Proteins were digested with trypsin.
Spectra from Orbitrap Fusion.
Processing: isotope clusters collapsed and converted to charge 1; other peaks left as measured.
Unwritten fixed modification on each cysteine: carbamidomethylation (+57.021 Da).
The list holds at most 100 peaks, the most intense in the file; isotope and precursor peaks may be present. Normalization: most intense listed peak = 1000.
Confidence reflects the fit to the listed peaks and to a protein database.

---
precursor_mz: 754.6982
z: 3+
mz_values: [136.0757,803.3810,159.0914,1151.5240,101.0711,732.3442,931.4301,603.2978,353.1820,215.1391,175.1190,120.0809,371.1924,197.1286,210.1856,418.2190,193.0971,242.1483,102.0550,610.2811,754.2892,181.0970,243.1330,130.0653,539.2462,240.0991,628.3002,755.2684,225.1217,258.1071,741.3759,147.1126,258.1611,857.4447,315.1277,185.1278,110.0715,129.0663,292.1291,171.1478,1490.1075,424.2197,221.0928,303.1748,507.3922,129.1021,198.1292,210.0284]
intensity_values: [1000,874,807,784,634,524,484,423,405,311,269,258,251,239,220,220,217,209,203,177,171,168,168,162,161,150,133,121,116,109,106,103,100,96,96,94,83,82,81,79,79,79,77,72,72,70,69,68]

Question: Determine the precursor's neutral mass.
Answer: 2261.073 Da, i.e. (m/z − 1.00728) × 3.

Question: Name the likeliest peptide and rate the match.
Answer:
1. ELQADALEQLGYQAENAGWR	99%

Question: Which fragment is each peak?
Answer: 101.0711 (immonium Q) | 102.0550 (a1) | 129.0663 (AG internal) | 136.0757 (immonium Y) | 159.0914 (immonium W) | 175.1190 (y1) | 185.1278 (AL internal) | 193.0971 (GY-CO internal) | 215.1391 (a2) | 221.0928 (GY internal) | 225.1217 (b2-H2O) | 240.0991 (EQ-H2O internal) | 242.1483 (LQ internal) | 243.1330 (b2) | 258.1071 (EQ internal) | 292.1291 (YQ internal) | 315.1277 (QAD internal) | 353.1820 (b3-H2O) | 371.1924 (b3) | 418.2190 (y3) | 424.2197 (b4-H2O) | 539.2462 (b5-H2O) | 603.2978 (y5) | 610.2811 (b6-H2O) | 628.3002 (b6) | 732.3442 (y6) | 741.3759 (b7) | 803.3810 (y7) | 931.4301 (y8) | 1151.5240 (y10)

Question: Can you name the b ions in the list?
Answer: b2, b3, b6 and b7.